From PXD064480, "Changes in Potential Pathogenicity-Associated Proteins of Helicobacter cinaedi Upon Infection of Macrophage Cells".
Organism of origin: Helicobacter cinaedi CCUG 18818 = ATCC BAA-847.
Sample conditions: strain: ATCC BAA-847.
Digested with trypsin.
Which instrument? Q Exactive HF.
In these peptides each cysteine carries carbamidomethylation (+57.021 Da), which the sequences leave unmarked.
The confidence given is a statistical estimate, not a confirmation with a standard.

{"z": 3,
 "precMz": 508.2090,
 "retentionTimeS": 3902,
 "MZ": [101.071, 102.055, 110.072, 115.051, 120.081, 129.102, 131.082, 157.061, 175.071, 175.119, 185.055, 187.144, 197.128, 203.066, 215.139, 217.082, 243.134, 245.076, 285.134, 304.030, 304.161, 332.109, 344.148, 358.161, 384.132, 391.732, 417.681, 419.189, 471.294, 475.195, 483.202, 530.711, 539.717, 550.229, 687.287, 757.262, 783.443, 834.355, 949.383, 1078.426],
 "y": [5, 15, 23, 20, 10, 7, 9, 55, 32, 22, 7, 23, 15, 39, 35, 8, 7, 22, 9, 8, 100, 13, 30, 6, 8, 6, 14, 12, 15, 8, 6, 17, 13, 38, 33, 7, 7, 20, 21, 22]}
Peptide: SDEIEDFHMDER, 99%
Share of listed intensity explained: 76%
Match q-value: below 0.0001
From protein: Competence/damage-inducible domain-containing protein (HCBAA847_2010, A0AAI8MP95)
Matched peaks:
| m/z | ion |
|---|---|
| 102.055 | imm E |
| 110.072 | imm H |
| 120.081 | imm F |
| 175.071 | a2 |
| 175.119 | y1 |
| 185.055 | b2-H2O |
| 203.066 | b2 |
| 215.139 | int EI-CO |
| 217.082 | int DE-CO |
| 243.134 | int EI |
| 245.076 | int DE |
| 285.134 | int FH |
| 304.161 | y2 |
| 332.109 | b3 |
| 344.148 | y5 2+ |
| 358.161 | int DEI |
| 384.132 | int HMD |
| 417.681 | y6 2+ |
| 419.189 | y3 |
| 475.195 | y7 2+ |
| 530.711 | y8-H2O 2+ |
| 539.717 | y8 2+ |
| 550.229 | y4 |
| 687.287 | y5 |
| 834.355 | y6 |
| 949.383 | y7 |
| 1078.426 | y8 |